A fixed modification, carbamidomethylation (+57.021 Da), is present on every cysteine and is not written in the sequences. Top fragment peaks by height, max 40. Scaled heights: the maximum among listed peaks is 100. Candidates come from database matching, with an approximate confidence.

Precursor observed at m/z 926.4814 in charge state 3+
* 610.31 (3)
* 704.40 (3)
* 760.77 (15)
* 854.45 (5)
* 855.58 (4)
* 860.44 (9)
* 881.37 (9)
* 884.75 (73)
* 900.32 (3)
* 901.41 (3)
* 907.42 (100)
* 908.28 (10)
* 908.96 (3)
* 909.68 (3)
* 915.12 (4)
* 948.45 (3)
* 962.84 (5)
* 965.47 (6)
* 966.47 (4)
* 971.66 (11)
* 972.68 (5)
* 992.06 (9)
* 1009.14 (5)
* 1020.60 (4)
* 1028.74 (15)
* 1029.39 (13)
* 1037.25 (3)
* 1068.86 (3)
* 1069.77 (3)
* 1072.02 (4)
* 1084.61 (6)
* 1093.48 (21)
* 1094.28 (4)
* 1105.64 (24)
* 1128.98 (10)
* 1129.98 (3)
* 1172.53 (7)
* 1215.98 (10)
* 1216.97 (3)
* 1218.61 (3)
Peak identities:
m/z 760.77: y13^2
m/z 907.42: y16^2
m/z 971.66: y17^2
m/z 1028.74: y18^2
m/z 1093.48: y19^2
m/z 1128.98: y20^2
m/z 1215.98: y22^2
m/z 965.47: b9
m/z 1105.64: b20^2
m/z 704.40: b7-H2O
m/z 948.45: b9-NH3
m/z 966.47: b9 iso1
Best hit: SLFSSAENEPPVPLVGNW[Dioxidation]RPPQPVK
P(correct): 30%
Other contenders: none close
Precursor neutral mass: 2776.422 Da

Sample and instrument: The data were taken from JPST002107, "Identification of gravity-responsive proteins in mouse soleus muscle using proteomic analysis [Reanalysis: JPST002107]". The biological source of the sample is Mus musculus. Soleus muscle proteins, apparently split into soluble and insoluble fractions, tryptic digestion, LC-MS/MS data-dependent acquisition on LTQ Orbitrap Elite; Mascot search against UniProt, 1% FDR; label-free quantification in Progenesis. Sample details: strain: C57BL/6J; material: soleus muscle; treatment: hypergravity. Proteins were proteolysed with trypsin. The instrument was LTQ Orbitrap Elite. Fragment tolerance: 0.5 m/z.